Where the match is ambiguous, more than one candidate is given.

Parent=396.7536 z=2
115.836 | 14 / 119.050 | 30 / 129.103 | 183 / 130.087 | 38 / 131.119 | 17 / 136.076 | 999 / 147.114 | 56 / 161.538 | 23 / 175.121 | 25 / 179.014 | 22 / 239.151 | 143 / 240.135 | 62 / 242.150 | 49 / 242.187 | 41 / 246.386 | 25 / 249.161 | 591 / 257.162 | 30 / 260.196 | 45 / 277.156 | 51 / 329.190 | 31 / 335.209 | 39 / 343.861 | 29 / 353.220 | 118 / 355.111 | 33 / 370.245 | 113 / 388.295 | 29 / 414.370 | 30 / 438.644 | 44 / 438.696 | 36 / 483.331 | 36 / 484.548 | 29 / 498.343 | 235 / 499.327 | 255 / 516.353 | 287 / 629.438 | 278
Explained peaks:
y1-H2O	129.103
y1-NH3	130.087
imm. Y	136.076
y1	147.114
LQ internal	242.150
y2-H2O	242.187
a2	249.161
QK internal	257.162
y2	260.196
b2	277.156
LQK internal	370.245
y3	388.295
LQKL internal	483.331
y4-H2O	498.343
y4-NH3	499.327
y4	516.353
y5	629.438
Ranked matches:
  YLQKLK 55%
  YIQKLK 20%
  YIQKIK 20%
Mass alone cannot separate the I and L versions.

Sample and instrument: The sample was prepared from Homo sapiens. These are HCD spectra.